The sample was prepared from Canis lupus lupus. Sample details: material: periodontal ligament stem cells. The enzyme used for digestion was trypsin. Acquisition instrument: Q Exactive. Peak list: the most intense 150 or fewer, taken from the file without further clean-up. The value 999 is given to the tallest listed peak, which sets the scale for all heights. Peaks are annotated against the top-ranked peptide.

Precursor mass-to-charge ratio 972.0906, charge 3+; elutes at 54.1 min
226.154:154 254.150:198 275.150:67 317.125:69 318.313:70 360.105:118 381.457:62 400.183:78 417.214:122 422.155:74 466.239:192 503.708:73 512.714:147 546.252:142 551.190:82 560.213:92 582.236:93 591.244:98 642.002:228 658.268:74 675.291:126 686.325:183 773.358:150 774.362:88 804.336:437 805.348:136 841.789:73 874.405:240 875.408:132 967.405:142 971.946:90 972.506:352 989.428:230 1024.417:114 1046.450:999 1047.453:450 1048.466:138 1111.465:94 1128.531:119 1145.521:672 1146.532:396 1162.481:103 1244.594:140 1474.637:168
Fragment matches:
- 466.239: y3 +YQR
- 686.325: y5 +GY
- 773.358: y6 +S
- 874.405: y7 +T
- 989.428: y8 +D
- 1046.450: y9 +G
- 1145.521: y10 +V
- 1244.594: y11 +V
- 1474.637: y13 +DD
- 254.150: b2 +[Delta:H(2)C(2)]-QV
- 417.214: b3 +Y
- 546.252: b4 +E
- 675.291: b5 +E
- 804.336: b6 +E
- 967.405: b7 +Y
- 1024.417: b8 +G
- 1111.465: b9 +S
- 400.183: b3-NH3
- 658.268: b5-NH3
- 226.154: a2
- 360.105: int. EDD
- 422.155: int. YEE
- 774.362: y6 iso1
- 875.408: y7 iso1
- 1047.453: y9 iso1
- 1146.532: y10 iso1
Proposed peptide: [Delta:H(2)C(2)]-QVYEEEYGSSLEDDVVGDTSGYYQR
Confidence: 90%
Next best: none
Mass error: +1.2 ppm | Precursor neutral mass: 2913.250 Da | Residues whose order the peaks leave open: Q1-V2, S10-E12, G21-Y22, Y23-R25